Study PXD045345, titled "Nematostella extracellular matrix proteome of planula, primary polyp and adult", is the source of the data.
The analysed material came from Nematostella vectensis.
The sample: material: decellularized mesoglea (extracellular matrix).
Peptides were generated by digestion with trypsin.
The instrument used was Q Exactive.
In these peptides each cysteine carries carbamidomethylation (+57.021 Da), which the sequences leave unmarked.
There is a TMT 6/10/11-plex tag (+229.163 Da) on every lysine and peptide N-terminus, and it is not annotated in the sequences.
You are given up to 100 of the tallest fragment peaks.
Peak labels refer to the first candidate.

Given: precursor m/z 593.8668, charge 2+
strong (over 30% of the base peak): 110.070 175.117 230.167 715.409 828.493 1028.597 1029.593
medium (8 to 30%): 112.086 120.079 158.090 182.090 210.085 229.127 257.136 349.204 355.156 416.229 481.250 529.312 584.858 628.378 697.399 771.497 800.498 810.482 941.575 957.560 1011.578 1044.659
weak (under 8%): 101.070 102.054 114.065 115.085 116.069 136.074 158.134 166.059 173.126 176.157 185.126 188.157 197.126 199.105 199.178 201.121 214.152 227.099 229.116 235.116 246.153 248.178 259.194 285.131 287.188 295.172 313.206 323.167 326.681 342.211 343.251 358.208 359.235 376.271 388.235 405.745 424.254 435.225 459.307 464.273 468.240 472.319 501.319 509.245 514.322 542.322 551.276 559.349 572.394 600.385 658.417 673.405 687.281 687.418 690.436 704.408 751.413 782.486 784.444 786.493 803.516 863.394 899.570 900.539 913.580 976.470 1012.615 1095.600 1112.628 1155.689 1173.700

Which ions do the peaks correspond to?
175.12	y1 +R
246.15	y2 +A
359.24	y3 +I
472.32	y4 +L
559.35	y5 +S
658.42	y6 +V
771.50	y7 +L
900.54	y8 +E
287.19	b1 +G
416.23	b2 +E
529.31	b3 +L
628.38	b4 +V
715.41	b5 +S
828.49	b6 +L
941.58	b7 +I
1012.62	b8 +A
158.09	y1-17
229.13	y2-17
342.21	y3-17
542.32	y5-17
697.40	b5-18
810.48	b6-18
259.19	a1
388.24	a2
501.32	a3
600.39	a4
687.42	a5
800.50	a6
913.58	a7
584.86	prec-18^2
102.05	imm(E)
112.09	imm(R-17)
230.17	cleaved tag

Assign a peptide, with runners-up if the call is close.
GELVSLIAR
Assignment confidence: almost certain